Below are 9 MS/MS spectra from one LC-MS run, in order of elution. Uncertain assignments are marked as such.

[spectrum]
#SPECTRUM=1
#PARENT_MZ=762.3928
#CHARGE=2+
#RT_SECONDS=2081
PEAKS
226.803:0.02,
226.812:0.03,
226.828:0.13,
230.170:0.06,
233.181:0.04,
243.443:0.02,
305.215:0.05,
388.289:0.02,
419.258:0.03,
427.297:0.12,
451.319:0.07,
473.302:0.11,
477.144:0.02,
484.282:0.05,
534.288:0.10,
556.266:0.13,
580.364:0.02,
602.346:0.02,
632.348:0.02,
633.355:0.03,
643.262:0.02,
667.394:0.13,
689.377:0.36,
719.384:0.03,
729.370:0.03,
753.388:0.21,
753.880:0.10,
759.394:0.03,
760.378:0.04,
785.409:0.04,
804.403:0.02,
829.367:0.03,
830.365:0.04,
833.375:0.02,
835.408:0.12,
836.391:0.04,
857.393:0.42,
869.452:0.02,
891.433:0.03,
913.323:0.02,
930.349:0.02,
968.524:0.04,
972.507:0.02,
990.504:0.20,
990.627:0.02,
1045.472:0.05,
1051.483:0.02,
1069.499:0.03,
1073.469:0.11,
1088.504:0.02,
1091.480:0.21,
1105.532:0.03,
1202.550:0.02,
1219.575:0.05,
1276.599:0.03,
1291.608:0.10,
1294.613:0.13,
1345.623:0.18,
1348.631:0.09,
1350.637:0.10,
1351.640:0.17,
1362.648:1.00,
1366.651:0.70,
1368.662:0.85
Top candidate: (tmtpro)-NDVSDSEK(tmtpro) and a sodium ion in place of a proton (+21.982 Da), position not fixed by the fragments, very likely, 90%
Fragment ions: {"whole tag": 305.22, "b1": 419.26, "y1": 451.32, "b2": 534.29, "y2": 580.36, "b3": 633.36, "y3": 667.39, "p-H2O^2": 753.39, "p-NH3^2": 753.88, "y4": 804.40, "b5": 857.39, "y5": 891.43, "y6": 990.50, "a7": 1045.47, "b7": 1073.47, "y7-NH3": 1088.50, "y7": 1105.53}

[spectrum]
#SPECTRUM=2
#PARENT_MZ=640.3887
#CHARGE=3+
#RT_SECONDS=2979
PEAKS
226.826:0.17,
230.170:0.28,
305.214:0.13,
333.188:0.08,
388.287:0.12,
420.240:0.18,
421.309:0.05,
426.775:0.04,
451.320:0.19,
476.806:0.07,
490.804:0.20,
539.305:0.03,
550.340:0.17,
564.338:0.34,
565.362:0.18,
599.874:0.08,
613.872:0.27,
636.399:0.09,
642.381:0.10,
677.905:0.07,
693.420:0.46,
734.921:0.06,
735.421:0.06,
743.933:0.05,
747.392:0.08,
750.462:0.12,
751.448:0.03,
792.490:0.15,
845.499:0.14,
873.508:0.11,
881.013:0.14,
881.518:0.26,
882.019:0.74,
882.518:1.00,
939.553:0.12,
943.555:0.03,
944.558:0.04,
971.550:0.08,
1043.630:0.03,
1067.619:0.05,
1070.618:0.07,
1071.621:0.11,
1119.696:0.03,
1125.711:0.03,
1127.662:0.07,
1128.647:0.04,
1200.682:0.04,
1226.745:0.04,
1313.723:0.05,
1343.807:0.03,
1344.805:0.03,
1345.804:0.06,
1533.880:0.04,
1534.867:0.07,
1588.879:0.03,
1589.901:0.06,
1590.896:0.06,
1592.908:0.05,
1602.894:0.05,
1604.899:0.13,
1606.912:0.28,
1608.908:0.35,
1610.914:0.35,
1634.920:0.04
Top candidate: (tmtpro)-DK(tmtpro)QFVGANK(tmtpro), near certain, 99%
Chemical formula: C68[13C]21H146N16[15N]6O23
Calculated monoisotopic mass: 1918.1458 Da
Precursor mass error: -0.8 ppm
Residues the ladder does not order: none
Fragment ions: {"whole tag": 305.21, "b1": 420.24, "b2^2": 426.78, "y1": 451.32, "b3^2": 490.80, "b4^2": 564.34, "y2": 565.36, "b5^2": 613.87, "y3": 636.40, "b6^2": 642.38, "b7^2": 677.91, "y4": 693.42, "b8^2": 734.92, "b8^2 13C": 735.42, "y8^2": 750.46, "y5": 792.49, "y6": 939.55, "y7": 1067.62, "b4": 1127.66, "b5": 1226.75}

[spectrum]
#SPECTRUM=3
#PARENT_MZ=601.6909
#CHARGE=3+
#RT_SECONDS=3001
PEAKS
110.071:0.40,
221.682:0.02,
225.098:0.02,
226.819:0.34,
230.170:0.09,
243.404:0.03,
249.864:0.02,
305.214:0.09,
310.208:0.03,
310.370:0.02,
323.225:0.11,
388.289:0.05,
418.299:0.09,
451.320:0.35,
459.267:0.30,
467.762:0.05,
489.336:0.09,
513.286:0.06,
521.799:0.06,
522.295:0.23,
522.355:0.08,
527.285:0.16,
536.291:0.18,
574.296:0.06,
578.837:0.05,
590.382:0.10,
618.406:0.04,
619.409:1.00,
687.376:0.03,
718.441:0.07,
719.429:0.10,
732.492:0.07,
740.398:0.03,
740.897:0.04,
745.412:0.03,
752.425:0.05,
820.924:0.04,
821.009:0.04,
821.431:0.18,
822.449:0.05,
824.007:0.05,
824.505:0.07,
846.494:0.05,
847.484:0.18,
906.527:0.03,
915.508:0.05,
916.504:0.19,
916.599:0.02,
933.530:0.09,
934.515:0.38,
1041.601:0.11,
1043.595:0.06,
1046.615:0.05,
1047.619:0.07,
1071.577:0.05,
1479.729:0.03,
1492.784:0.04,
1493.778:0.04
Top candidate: (tmtpro)-LATQQ(deam)SHIPAK(tmtpro), likely, 65%; else (tmtpro)-LATQ(deam)QSHIPAK(tmtpro), long shot, 35%
Localization is not certain.
Fragment ions (best match): {"H immonium": 110.07, "int. SH": 225.10, "whole tag": 305.21, "y3^2": 310.21, "b1": 418.30, "y1": 451.32, "b2": 489.34, "y2": 522.36, "b7-H2O^2": 527.29, "b7^2": 536.29, "b3": 590.38, "y3": 619.41, "b4": 718.44, "y4": 732.49, "b5": 847.48, "b6-H2O": 916.50, "b6": 934.52, "b7": 1071.58}

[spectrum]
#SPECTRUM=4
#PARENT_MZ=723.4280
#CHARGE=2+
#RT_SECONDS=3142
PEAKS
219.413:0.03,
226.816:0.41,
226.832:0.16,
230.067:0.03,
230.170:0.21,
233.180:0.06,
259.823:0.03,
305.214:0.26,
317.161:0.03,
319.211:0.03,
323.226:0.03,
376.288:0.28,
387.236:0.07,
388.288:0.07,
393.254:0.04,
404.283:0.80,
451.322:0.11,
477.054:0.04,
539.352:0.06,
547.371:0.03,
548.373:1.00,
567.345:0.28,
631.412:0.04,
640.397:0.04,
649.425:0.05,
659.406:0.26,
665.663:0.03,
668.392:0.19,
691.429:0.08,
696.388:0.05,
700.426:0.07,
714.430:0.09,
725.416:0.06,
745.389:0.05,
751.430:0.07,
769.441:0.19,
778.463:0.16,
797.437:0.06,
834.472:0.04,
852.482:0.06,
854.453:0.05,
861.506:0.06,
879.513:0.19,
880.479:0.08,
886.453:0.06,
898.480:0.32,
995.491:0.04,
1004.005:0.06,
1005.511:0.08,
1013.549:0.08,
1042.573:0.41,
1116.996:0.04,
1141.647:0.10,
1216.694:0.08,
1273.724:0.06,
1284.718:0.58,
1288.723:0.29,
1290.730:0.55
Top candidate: (tmtpro)-VYTTT(fo)PK(tmtpro), toss-up, 60%; else (tmtpro)-VYTT(fo)TPK(tmtpro), long shot, 30%
Localization is not certain.
Fragment ions (best match): {"whole tag": 305.21, "a1": 376.29, "b1": 404.28, "y1": 451.32, "a2": 539.35, "y2": 548.37, "b2": 567.35, "a3": 640.40, "y3-H2O": 659.41, "b3": 668.39, "p-H2O^2": 714.43, "b4-H2O": 751.43, "b4": 769.44, "y4": 778.46, "y5-H2O": 861.51, "y5": 879.51, "b5-H2O": 880.48, "b5": 898.48, "y6": 1042.57}

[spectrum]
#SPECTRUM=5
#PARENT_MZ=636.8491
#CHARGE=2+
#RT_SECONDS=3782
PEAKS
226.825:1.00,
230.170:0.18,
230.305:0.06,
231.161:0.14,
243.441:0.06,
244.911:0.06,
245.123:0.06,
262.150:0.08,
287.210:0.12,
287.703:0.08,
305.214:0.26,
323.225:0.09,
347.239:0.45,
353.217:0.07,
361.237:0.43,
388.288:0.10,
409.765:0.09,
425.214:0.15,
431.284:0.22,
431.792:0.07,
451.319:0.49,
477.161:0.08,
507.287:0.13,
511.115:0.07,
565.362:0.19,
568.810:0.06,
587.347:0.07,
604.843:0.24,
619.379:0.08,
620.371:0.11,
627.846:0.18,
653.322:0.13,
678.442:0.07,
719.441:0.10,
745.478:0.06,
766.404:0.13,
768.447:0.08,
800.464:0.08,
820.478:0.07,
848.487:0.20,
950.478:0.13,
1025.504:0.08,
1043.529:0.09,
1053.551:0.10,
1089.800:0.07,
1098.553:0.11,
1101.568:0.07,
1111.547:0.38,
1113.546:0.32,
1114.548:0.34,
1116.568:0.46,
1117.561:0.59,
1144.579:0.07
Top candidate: (tmtpro)-W(ox)LVEYSR, toss-up, 40%
Fragment ions: {"y2-NH3": 245.12, "y2": 262.15, "whole tag": 305.21, "y3": 425.21, "b1": 507.29, "b2": 620.37, "p-H2O^2": 627.85, "y5": 653.32, "b3": 719.44, "y6": 766.40, "b4": 848.49}

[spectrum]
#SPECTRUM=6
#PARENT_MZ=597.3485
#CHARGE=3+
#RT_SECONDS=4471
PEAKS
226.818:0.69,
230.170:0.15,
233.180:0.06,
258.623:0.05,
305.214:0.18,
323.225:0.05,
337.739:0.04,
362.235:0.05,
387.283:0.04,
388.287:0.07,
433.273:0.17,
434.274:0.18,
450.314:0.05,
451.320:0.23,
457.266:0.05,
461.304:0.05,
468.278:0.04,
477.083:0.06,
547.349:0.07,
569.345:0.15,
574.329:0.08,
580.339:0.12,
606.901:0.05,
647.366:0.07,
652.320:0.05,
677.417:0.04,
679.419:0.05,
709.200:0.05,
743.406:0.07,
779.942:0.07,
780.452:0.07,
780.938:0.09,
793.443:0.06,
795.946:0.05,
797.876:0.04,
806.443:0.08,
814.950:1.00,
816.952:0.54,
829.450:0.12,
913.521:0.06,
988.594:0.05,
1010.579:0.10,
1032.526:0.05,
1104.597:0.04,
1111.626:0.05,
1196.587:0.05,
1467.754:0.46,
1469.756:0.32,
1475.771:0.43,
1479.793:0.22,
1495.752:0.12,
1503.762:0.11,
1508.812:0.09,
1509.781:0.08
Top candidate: (tmtpro)-GFAVTPPELTK(tmtpro) with a sodium ion in place of a proton (+21.982 Da); the site is not settled, toss-up, 40%
Fragment ions: {"whole tag": 305.21, "b1": 362.24, "y1": 451.32, "y5^2": 457.27, "b3": 580.34, "b5": 780.45, "y5": 913.52, "y6": 1010.58, "y7": 1111.63}

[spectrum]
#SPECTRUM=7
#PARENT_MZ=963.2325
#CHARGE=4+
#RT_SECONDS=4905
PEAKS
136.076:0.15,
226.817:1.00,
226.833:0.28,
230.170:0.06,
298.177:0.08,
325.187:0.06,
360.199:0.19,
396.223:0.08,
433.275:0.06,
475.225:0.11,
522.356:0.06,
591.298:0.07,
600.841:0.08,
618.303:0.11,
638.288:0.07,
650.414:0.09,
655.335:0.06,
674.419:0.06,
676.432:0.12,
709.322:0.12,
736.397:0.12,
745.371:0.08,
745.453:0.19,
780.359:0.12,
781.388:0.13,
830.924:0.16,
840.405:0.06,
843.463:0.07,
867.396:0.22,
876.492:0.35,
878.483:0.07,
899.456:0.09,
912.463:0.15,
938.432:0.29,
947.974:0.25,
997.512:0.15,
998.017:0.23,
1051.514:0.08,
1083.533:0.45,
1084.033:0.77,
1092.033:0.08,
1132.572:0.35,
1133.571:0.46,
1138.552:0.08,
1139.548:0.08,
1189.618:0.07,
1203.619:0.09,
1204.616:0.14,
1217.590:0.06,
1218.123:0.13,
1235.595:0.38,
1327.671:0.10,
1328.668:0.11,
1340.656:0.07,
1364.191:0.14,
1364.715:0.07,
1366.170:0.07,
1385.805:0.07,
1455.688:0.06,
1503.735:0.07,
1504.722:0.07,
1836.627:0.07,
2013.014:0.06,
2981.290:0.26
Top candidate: (tmtpro)-VNSMYQTAQPHVYAVGDVIGYP(ox)SLASAAYDQGR at M+1, very likely, 90%
Chemical formula: C164[13C]7H259N43[15N]2O54S
Calculated monoisotopic mass: 3847.8800 Da
Residues the ladder does not order: V1-M4, Q6-Q9, P10-H11, G16-D17, V18-I19, Y21-P22, Q31-R33
Fragment ions: {"Y immonium": 136.08, "y3": 360.20, "y4": 475.23, "y5": 638.29, "y6": 709.32, "b4": 736.40, "y7": 780.36, "b11^2": 781.39, "b12^2": 830.92, "y8": 867.40, "b5": 899.46, "b13^2": 912.46, "y9": 938.43, "b14^2": 947.97, "b15^2": 997.51, "b15^2 13C": 998.02, "y10": 1051.51, "b17^2": 1083.53, "b17^2 13C": 1084.03, "y11": 1138.55, "y11 13C": 1139.55, "b19^2": 1189.62, "b20^2": 1218.12, "b9": 1327.67, "b9 13C": 1328.67}

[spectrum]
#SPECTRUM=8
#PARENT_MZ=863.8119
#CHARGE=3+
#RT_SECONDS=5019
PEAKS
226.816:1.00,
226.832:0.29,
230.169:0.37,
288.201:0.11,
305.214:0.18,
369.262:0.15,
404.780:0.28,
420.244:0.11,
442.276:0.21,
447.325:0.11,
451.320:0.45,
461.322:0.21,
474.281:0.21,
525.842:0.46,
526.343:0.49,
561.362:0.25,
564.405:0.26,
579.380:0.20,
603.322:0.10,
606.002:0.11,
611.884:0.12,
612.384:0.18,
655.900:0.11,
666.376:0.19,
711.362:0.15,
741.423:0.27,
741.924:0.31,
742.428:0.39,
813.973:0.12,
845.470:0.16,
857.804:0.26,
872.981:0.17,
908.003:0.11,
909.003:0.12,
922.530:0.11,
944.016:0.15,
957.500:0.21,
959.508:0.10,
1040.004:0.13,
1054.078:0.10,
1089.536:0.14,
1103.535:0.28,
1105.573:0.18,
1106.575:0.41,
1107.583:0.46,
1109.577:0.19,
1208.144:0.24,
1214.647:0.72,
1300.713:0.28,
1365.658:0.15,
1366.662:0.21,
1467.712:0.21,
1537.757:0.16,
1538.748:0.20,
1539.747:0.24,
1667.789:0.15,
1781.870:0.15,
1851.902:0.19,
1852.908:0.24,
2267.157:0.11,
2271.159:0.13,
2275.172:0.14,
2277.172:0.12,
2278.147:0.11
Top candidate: (tmtpro)-K(tmtpro)ALEATSGDFNAAVEWLR at M+3, very likely, 85%; else (tmtpro)-K(tmtpro)ALEATSGDFN(deam)AAVEWLR at M+2, long shot, 10%
Deamidation and a 13C precursor both add about 1 Da.
Chemical formula: C104[13C]14H186N26[15N]4O34
Calculated monoisotopic mass: 2585.4099 Da
Residues the ladder does not order: S7-D9, F10-V14, L17-R18
Fragment ions (best match): {"y2": 288.20, "whole tag": 305.21, "b1^2": 369.26, "b2^2": 404.78, "b3^2": 461.32, "y3": 474.28, "b4^2": 525.84, "b4^2 13C": 526.34, "b5^2": 561.36, "y4": 603.32, "b6^2": 611.88, "b6^2 13C": 612.38, "b9^2": 741.42, "b9^2 13C": 741.92, "b9^2 13C2": 742.43, "y9": 1105.57, "y9 13C": 1106.58, "y9 13C2": 1107.58}

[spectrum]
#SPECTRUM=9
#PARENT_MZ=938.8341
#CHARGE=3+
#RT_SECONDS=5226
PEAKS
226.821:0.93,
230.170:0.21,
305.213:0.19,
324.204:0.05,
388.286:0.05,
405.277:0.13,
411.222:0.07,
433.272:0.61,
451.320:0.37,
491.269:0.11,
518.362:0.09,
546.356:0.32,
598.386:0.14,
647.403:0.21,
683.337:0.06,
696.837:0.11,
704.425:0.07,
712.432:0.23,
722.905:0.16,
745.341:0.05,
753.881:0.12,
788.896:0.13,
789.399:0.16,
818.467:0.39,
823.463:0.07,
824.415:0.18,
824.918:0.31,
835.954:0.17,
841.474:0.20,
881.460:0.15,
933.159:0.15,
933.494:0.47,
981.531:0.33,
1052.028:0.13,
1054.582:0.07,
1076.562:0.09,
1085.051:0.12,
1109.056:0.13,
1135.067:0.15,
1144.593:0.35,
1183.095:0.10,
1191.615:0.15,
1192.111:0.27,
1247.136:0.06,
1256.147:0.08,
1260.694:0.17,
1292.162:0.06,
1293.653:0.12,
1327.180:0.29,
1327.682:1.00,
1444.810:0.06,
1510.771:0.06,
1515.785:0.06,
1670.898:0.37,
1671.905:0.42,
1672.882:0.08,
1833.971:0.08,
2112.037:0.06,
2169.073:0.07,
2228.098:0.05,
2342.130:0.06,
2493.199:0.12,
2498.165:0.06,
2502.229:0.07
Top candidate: unassigned

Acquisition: Digestion was done with trypsin. Measurements were performed with Orbitrap Fusion Lumos as the instrument.